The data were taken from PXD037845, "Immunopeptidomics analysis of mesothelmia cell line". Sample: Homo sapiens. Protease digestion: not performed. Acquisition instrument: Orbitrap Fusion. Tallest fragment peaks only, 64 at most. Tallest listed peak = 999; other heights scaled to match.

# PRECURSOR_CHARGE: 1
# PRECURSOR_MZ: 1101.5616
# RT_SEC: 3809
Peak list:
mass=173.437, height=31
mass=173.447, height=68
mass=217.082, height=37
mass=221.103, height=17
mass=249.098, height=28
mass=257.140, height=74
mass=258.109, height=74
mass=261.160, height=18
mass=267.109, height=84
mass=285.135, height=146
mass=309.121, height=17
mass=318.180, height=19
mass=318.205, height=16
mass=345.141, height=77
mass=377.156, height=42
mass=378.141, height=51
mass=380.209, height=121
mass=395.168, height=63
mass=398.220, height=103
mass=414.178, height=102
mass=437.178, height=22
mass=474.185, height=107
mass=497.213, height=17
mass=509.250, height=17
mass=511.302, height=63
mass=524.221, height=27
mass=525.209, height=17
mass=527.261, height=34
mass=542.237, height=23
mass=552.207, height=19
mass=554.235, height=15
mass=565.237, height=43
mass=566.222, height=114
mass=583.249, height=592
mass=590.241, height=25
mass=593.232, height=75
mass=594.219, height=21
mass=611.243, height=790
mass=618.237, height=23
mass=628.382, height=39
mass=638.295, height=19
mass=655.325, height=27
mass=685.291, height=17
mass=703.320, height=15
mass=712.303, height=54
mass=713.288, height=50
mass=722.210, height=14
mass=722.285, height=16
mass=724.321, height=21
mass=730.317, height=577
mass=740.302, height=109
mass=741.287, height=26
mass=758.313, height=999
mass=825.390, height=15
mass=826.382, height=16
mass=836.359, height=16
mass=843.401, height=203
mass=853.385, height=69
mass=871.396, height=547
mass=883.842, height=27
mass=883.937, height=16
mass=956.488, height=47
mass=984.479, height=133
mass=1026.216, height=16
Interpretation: SEQEHFLIV (0.99)
PTMs: none
Mass error: +3.7 ppm
Cleavages seen: 7 of 8
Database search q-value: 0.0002
Matched peaks: [(758.31, "b6"), (611.24, "b5"), (583.25, "a5"), (730.32, "a6"), (871.40, "b7"), (843.40, "a7"), (285.14, "HF internal"), (984.48, "b8"), (740.30, "b6-H2O"), (474.19, "b4"), (398.22, "HFL internal"), (414.18, "EHF internal"), (267.11, "EH internal"), (345.14, "b3"), (593.23, "b5-H2O"), (257.14, "HF-CO internal"), (258.11, "EQ internal"), (853.39, "b7-H2O"), (395.17, "QEH internal"), (511.30, "HFLI internal"), (956.49, "a8"), (377.16, "QEH-H2O internal"), (628.38, "y5"), (217.08, "b2"), (527.26, "EHFL internal"), (249.10, "EH-H2O internal"), (741.29, "b6-NH3"), (542.24, "QEHF internal"), (594.22, "b5-NH3"), (261.16, "FL internal")]